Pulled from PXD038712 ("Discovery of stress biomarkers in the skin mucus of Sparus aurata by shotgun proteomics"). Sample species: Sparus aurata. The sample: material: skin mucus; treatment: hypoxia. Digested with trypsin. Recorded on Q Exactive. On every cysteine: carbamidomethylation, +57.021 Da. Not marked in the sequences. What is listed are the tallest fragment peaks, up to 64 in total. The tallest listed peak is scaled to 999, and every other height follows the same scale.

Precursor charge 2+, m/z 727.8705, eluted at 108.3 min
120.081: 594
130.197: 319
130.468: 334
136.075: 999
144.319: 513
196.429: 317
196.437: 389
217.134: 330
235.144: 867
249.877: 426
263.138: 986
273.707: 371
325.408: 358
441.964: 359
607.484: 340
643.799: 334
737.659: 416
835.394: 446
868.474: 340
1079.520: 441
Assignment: YVLPFELACQSK
ID confidence: probable, 90%
Monoisotopic mass: 1453.7275 Da
Cleavages seen: 3 of 11
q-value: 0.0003
Protein's organism: Sparus aurata
Order not shown by the fragments: Y1-V2, P4-F5, E6-K12
Peak annotations:
835.394,y(7)
1079.520,y(9) +PF
263.138,b(2) +YV
235.144,a(2)
120.081,F immonium
136.075,Y immonium